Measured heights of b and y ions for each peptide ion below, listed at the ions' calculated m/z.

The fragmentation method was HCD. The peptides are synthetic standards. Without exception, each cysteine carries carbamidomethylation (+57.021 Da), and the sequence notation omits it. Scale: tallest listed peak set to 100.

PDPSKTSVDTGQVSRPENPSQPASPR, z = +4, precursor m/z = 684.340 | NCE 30
527.29/100 [y5],
841.42/32 [y24+++],
213.09/30 [b2],
264.15/24 [y5++],
948.46/24 [b18++],
761.39/23 [y14++],
655.35/20 [y6],
711.86/19 [y13++],
853.93/14 [y16++],
961.97/11 [y18++],
825.42/10 [y15++],
742.38/9 [y7],
904.46/9 [y17++],
430.24/7 [y4],
1105.54/7 [y21++],
839.44/7 [y8],
607.29/6 [b12++],
879.77/6 [y25+++],
1011.50/5 [y19++],
632.64/5 [b18+++],
359.20/5 [y3],
1055.02/5 [y20++],
420.22/4 [y8++],
272.17/4 [y2],
812.41/4 [b8],
778.39/4 [b15++],
175.12/4 [y1],
1104.53/4 [b21++],
626.31/4 [b6],
891.44/4 [b17++],
927.44/3 [b9],
397.17/3 [b4],
780.06/3 [y22+++],
525.27/3 [b5],
514.75/3 [b10++]

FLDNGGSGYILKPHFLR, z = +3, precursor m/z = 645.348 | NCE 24
837.44/100 [y15++],
261.16/20 [b2],
779.93/20 [y14++],
722.91/16 [y13++],
669.38/10 [y5],
893.98/8 [y16++],
694.40/8 [y12++],
376.19/7 [b3],
665.89/4 [y11++],
622.37/4 [y10++],
490.23/2 [b4],
910.56/2 [y7],
797.48/2 [y6],
335.20/2 [y5++],
399.24/1 [y6++],
175.12/1 [y1],
1023.65/1 [y8],
455.78/1 [y7++],
512.33/1 [y8++],
593.86/1 [y9++],
547.25/1 [b5],
1024.47/1 [b10],
1137.56/1 [b11],
911.39/1 [b9],
633.33/1 [b12++],
288.20/1 [y2],
572.33/1 [y4]

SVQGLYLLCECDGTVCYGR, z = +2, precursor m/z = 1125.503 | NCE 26
1376.50/100 [y11],
555.23/60 [y4],
1489.59/56 [y12],
1216.47/37 [y10],
1032.45/34 [y17++],
1087.43/32 [y9],
1602.67/31 [y13],
812.37/29 [y7],
761.42/28 [b7],
485.27/27 [b5],
232.14/26 [y2],
648.34/25 [b6],
395.20/21 [y3],
874.50/20 [b8],
654.30/18 [y5],
372.19/18 [b4],
927.40/17 [y8],
1765.73/16 [y14],
883.37/11 [y14++],
1034.53/10 [b9],
755.35/9 [y6],
315.17/9 [b3],
1163.58/7 [b10],
187.11/6 [b2],
968.42/5 [y16++],
1438.63/5 [b12],
175.12/4 [y1],
939.91/4 [y15++],
801.84/2 [y13++],
1935.84/2 [y16],
1596.70/2 [b14],
1323.61/2 [b11],
688.76/2 [y11++]

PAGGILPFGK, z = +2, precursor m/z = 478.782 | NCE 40
448.26/100 [y4],
204.13/40 [y2],
169.10/21 [b2],
351.20/20 [y3],
283.14/19 [b4],
396.22/18 [b5],
561.34/10 [y5],
509.31/10 [b6],
147.11/7 [y1],
226.12/7 [b3],
859.50/7 [y9],
788.47/6 [y8],
731.45/1 [y7],
606.36/1 [b7],
674.42/1 [y6]

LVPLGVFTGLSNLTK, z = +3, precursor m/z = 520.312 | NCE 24
673.89/100 [y13++],
213.16/65 [b2],
732.43/41 [y7],
562.32/33 [y5],
147.11/25 [y1],
417.24/19 [y8++],
980.54/18 [y9],
579.39/16 [b6],
833.47/16 [y8],
675.40/12 [y6],
726.45/9 [b7],
1136.63/9 [y11]

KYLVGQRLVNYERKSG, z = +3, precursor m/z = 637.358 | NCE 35
809.95/100 [y14++],
810.45/96 [b13++],
891.49/82 [y15++],
753.41/57 [y13++],
703.88/40 [y12++],
292.17/8 [b2],
447.27/8 [y4],
853.42/7 [y7],
405.25/5 [b3],
291.17/4 [y3],
739.37/4 [y6],
952.48/4 [y8],
1065.57/3 [y9],
675.37/3 [y11++],
576.31/2 [y5],
611.34/2 [y10++],
504.32/2 [b4],
163.07/1 [y2],
732.40/1 [b12++],
423.25/1 [b7++],
529.33/1 [b9++],
427.21/1 [y7++]

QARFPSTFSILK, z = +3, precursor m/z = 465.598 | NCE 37
260.20/100 [y2],
147.11/95 [y1],
503.27/62 [b4],
460.31/55 [y4],
607.38/31 [y5],
356.20/28 [b3],
373.28/19 [y3],
708.43/17 [y6],
795.46/10 [y7],
300.67/9 [b5++],
468.24/9 [b8++],
687.36/8 [b6],
788.40/7 [b7],
252.14/5 [b4++],
633.86/5 [y11++],
1022.51/3 [b9],
187.14/3 [y3++],
892.51/2 [y8],
178.61/2 [b3++],
598.35/1 [y10++],
446.76/1 [y8++],
200.10/1 [b2],
935.47/1 [b8]

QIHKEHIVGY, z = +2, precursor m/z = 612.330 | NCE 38
239.10/100 [y2],
182.08/93 [y1],
379.21/54 [b3],
982.51/32 [y8],
773.41/32 [b6],
338.17/23 [y3],
845.45/22 [y7],
491.76/20 [y8++],
636.35/14 [b5],
242.15/13 [b2],
588.31/11 [y5],
387.21/10 [b6++],
886.49/9 [b7],
443.75/7 [b7++],
507.30/6 [b4],
521.79/6 [b9++],
717.36/6 [y6],
493.28/6 [b8++]

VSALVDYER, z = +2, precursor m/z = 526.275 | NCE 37
467.22/100 [y3],
681.32/80 [y5],
582.25/63 [y4],
952.47/52 [y8],
175.12/50 [y1],
865.44/48 [y7],
794.40/37 [y6],
187.11/31 [b2],
258.14/23 [b3],
371.23/8 [b4],
304.16/7 [y2],
341.16/1 [y5++],
397.71/1 [y6++],
470.30/1 [b5]